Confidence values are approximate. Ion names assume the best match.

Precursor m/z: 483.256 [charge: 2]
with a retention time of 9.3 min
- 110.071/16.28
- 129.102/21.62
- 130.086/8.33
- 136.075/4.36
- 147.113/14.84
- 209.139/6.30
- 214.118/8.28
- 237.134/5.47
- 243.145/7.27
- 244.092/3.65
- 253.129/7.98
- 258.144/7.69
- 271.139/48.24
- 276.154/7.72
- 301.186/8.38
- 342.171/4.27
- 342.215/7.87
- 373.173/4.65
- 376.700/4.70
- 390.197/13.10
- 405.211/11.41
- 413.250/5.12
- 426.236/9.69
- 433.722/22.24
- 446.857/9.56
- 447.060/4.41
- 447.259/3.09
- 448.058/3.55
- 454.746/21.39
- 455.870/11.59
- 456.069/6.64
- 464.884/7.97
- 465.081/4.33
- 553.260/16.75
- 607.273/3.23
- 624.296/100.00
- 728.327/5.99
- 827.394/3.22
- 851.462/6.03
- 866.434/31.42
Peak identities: 624.296 -> y5; 866.434 -> y6; 433.722 -> y6++; 129.102 -> y1-H2O; 553.260 -> y4; 147.113 -> y1; 390.197 -> y3; 130.086 -> y1-NH3; 342.215 -> b2; 276.154 -> y2; 258.144 -> y2-H2O; 413.250 -> b3; 373.173 -> y3-NH3; 136.075 -> imm(Y); 244.092 -> NE internal; 607.273 -> y5-NH3
Proposed peptide: VK[+114.0429]AYNEK 99%
Modifications: a diglycine remnant of ubiquitin on K2
Theoretical neutral mass: 964.4978 Da
Cleavages seen: 6 of 6
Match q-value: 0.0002
Order taken from the database: none

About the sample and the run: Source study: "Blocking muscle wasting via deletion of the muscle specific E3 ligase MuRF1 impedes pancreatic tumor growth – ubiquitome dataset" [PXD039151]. Sample from Mus musculus. Cleaved with trypsin. Acquisition: HCD on Orbitrap Fusion Lumos.